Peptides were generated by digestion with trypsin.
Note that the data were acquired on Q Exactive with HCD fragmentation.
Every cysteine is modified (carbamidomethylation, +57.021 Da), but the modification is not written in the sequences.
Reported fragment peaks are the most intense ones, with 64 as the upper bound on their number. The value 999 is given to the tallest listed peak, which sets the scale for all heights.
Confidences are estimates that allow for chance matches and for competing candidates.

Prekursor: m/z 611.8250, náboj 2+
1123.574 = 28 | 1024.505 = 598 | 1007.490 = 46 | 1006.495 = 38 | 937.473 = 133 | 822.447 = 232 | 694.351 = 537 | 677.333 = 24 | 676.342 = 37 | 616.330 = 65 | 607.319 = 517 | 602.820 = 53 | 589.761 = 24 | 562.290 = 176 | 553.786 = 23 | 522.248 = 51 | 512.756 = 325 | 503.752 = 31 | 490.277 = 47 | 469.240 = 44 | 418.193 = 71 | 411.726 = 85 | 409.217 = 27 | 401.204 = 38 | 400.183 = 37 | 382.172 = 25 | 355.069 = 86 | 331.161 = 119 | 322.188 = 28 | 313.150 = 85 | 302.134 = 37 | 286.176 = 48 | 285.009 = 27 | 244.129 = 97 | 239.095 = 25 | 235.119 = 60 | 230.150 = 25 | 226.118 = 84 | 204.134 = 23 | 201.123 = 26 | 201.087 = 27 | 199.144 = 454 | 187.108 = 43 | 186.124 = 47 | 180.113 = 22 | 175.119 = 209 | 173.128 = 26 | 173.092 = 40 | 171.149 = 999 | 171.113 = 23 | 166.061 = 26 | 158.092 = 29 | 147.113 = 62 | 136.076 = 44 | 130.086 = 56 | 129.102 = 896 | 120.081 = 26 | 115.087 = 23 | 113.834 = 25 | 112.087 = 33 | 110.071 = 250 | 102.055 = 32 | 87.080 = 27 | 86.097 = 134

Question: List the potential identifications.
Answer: VVSDKSPTSFR
Conf.: 0.99

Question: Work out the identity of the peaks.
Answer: y1 (175.119), y2 (322.188), y3 (409.217), y5 (607.319), y6 (694.351), y7 (822.447), y7^2 (411.726), y8 (937.473), y8^2 (469.240), y9 (1024.505), y9^2 (512.756), y10 (1123.574), y10^2 (562.290), b2 (199.144), b3 (286.176), b4 (401.204), b6 (616.330), y1-NH3 (158.092), y6-H2O (676.342), y9-H2O (1006.495), y9-H2O^2 (503.752), a2 (171.149), prec-H2O^2 (602.820), int. VS (187.108), int. DK (244.129), int. VSD (302.134), int. SDK-H2O (313.150), int. SDK (331.161), int. SDKS (418.193), R-NH3 immonium (112.087), F immonium (120.081), y9-H2O 13C (1007.490)

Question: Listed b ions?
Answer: b2, b3, b4 and b6.

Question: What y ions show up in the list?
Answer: y1, y2, y3, y5, y6, y7, y8, y9 and y10.

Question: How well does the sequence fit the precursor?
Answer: That is an error of +0.1 ppm, since the calculated m/z is 611.8250.